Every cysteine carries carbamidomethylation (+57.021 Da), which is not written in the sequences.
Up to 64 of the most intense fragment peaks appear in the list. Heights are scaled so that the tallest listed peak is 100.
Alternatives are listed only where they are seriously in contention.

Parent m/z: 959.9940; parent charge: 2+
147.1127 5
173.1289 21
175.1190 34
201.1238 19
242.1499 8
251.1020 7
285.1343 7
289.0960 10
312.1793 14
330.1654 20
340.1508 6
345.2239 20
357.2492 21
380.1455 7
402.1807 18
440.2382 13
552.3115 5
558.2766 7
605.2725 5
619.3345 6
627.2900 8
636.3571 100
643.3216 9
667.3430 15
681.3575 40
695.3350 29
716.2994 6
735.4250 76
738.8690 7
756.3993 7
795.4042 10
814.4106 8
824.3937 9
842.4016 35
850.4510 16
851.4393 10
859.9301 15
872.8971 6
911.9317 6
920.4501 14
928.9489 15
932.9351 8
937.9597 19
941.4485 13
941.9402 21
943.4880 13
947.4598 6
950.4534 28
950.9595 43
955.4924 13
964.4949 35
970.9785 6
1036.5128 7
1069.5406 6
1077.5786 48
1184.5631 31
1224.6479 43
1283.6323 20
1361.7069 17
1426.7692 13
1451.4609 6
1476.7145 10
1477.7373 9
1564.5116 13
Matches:
- TVELDHFLNDVPVQHR: firm
Share of listed intensity explained: 64%
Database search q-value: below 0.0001
From protein: Gelsolin-like domain-containing protein (NEMVEDRAFT_v1g98476, A7RZ88)
Location: 113-128
Precursor neutral mass: 1917.973 Da
Residues the ladder does not order: T1-V2, P12-V13
Annotation:
173.1289,a(2)
175.1190,y(1)
201.1238,b(2)
285.1343,int. HF
312.1793,y(2)
330.1654,b(3)
440.2382,y(3)
558.2766,b(5)
619.3345,y(5)-NH3
636.3571,y(5)
667.3430,a(6)
681.3575,y(11)++
695.3350,b(6)
735.4250,y(6)
738.8690,y(12)++
795.4042,y(13)++
814.4106,a(7)
824.3937,b(7)-H2O
842.4016,b(7)
850.4510,y(7)
859.9301,y(14)++
947.4598,y(8)-NH3
955.4924,b(8)
964.4949,y(8)
1069.5406,b(9)
1077.5786,y(9)
1184.5631,b(10)
1224.6479,y(10)
1283.6323,b(11)
1361.7069,y(11)

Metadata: The sample comes from Nematostella vectensis. Proteins were cut into peptides with trypsin. Spectra from Q Exactive, fragmentation method HCD.